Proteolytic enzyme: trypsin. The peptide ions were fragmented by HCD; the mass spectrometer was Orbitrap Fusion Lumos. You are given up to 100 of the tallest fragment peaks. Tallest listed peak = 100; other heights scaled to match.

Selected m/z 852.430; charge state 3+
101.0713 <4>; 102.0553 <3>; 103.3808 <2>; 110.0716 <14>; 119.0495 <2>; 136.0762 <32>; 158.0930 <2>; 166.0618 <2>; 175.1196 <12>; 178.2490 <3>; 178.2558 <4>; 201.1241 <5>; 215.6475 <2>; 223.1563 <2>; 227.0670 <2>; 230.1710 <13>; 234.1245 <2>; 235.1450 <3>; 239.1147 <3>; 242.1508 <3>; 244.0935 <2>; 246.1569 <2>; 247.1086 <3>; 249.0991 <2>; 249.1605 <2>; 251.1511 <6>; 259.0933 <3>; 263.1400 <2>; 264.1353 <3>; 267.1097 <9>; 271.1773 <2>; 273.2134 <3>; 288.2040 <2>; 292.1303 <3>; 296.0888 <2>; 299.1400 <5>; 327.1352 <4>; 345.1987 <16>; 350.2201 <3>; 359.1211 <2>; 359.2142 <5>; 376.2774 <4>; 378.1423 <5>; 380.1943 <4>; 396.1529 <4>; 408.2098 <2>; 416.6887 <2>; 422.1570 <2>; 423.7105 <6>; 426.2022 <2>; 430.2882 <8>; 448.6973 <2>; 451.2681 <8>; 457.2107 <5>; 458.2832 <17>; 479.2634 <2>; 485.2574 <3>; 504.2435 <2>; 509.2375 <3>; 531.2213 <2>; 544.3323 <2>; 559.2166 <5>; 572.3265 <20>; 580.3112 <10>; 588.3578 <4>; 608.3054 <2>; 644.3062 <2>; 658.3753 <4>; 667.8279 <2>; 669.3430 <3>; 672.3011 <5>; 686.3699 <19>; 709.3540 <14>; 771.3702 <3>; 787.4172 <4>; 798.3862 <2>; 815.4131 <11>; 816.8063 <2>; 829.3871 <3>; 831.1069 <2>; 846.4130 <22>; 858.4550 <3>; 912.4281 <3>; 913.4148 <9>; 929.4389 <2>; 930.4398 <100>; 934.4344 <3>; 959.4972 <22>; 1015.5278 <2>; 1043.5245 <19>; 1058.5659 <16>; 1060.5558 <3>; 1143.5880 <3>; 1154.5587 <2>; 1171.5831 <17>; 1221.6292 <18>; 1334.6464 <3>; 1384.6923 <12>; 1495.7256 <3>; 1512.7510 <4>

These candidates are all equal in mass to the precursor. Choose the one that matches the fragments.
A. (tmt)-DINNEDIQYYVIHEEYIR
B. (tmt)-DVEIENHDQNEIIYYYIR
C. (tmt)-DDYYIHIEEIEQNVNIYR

Pick A, (tmt)-DINNEDIQYYVIHEEYIR. Matches (b and y ions) = 21 for A, 4 for B and 3 for C.

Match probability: 0.99
Marked peaks:
y1: 175.1196
y2: 288.2040
y3: 451.2681
y4: 580.3112
y5: 709.3540
y6: 846.4130
y6 2+: 423.7105
y7: 959.4972
y8: 1058.5659
y9: 1221.6292
y10: 1384.6923
y11: 1512.7510
b1: 345.1987
b2: 458.2832
b3: 572.3265
b4: 686.3699
b5: 815.4131
b6: 930.4398
b7: 1043.5245
b8: 1171.5831
b9: 1334.6464
y1-NH3: 158.0930
y2-NH3: 271.1773
y6-NH3: 829.3871
y11-NH3: 1495.7256
b4-NH3: 669.3430
b5-NH3: 798.3862
b6-H2O: 912.4281
b6-NH3: 913.4148
b8-NH3: 1154.5587
a2: 430.2882
a3: 544.3323
a4: 658.3753
a5: 787.4172
a7: 1015.5278
a8: 1143.5880
internal IH-CO: 223.1563
internal YV-CO: 235.1450
internal HE-CO: 239.1147
internal IQ: 242.1508
internal NE: 244.0935
internal HE-H2O: 249.0991
internal IH: 251.1511
internal EE: 259.0933
internal YV: 263.1400
internal QY-CO: 264.1353
internal HE: 267.1097
internal QY: 292.1303
internal YY-CO: 299.1400
internal YY: 327.1352
internal VIH: 350.2201
internal NED: 359.1211
internal HEE-H2O: 378.1423
internal IHE: 380.1943
internal HEE: 396.1529
internal EEY: 422.1570
internal YYV: 426.2022
internal VIHE: 479.2634
internal IHEE: 509.2375
internal HEEY: 559.2166
immonium Q: 101.0713
immonium E: 102.0553
immonium H: 110.0716
immonium Y: 136.0762
tag ion: 230.1710